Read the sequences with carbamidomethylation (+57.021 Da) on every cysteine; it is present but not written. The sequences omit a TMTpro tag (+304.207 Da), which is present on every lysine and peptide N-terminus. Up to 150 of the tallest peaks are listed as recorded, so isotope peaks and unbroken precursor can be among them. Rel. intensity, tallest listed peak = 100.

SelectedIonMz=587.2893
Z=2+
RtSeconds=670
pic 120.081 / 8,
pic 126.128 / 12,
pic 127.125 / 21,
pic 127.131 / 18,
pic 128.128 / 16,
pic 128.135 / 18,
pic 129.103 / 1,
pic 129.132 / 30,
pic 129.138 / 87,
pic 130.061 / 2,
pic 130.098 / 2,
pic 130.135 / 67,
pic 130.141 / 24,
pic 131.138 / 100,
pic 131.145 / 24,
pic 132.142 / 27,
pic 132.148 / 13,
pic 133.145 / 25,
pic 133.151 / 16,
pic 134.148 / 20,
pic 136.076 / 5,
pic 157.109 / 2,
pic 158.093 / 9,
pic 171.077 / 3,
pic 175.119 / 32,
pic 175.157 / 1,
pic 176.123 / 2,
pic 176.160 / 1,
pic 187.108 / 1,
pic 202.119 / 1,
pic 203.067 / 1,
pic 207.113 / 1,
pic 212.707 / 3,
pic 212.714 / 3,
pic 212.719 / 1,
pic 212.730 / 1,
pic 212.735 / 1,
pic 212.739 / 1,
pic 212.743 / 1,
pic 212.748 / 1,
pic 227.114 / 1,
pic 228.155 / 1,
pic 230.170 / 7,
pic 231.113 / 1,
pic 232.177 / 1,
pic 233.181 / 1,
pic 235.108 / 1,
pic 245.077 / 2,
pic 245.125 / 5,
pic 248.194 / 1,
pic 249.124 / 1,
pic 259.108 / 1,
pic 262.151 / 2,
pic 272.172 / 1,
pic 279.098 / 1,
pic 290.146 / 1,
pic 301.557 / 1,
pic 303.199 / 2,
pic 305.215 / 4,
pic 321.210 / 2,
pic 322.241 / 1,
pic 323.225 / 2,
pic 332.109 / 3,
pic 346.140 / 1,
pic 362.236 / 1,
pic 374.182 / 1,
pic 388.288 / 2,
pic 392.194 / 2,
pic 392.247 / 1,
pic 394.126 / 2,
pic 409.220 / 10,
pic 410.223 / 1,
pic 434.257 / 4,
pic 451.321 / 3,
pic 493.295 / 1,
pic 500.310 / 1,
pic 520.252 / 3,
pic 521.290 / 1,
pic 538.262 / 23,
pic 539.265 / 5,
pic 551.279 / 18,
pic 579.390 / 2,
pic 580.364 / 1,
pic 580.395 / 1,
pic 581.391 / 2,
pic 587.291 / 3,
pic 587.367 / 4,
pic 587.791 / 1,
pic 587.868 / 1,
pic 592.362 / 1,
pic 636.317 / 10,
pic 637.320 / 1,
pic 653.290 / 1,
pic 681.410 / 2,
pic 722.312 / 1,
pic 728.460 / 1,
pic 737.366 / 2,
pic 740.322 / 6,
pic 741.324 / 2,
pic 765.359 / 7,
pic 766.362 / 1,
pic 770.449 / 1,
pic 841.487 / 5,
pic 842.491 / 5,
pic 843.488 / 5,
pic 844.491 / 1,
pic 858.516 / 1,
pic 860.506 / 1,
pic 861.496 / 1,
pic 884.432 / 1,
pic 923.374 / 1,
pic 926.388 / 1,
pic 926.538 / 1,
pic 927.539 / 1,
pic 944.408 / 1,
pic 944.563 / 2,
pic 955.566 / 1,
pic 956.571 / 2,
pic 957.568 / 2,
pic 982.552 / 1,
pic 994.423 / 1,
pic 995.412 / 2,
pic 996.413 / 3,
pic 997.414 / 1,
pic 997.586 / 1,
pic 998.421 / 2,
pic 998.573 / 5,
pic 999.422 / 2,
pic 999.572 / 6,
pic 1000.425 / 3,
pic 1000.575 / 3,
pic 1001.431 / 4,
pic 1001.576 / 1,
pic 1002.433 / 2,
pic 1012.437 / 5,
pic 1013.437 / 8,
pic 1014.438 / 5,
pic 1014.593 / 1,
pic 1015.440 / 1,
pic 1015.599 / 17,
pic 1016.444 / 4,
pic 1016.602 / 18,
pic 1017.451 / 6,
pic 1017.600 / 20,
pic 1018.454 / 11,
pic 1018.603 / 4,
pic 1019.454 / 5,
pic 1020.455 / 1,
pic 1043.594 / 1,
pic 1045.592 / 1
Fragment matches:
mz,ion
131.138,reporter
129.138,reporter
130.135,reporter
175.119,y1
129.132,reporter
132.142,reporter
133.145,reporter
130.141,reporter
131.145,reporter
538.262,y4
127.125,reporter
134.148,reporter
127.131,reporter
128.135,reporter
133.151,reporter
128.128,reporter
132.148,reporter
126.128,reporter
409.220,y3
636.317,b3
158.093,y1-NH3
120.081,imm F
765.359,b4
740.322,y6
245.125,y2-NH3
539.265,y4 isotope
305.215,cleaved tag
434.257,b1
587.291,parent 2+
332.109,int. SDE
520.252,y4-H2O
737.366,a4
741.324,y6 isotope
262.151,y2
157.109,y1-H2O
392.194,y3-NH3
176.123,y1 isotope
637.320,b3 isotope
766.362,b4 isotope
493.295,a2
521.290,b2
410.223,y3 isotope
587.791,parent 2+ isotope
722.312,y6-H2O
653.290,y5
Shortlist:
* ESDEFSR (99%)
Elemental formula: C43[13C]7H77N11[15N]2O19 | Mass error: +0.5 ppm | Share of listed intensity explained: 70% | Bond coverage: 6 of 6 | Protein: Teneurin-2 (Tenm2, Q9R1K2) | Protein positions: 68-74 | Taxon: Rattus norvegicus

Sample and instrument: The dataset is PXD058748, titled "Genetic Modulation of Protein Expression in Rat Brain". Species of origin: Rattus norvegicus. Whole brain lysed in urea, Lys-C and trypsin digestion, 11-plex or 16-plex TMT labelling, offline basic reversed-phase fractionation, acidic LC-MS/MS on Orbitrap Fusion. The sample: material: whole brain. The proteins were cleaved with trypsin. MS/MS on Orbitrap Fusion, fragmentation by HCD.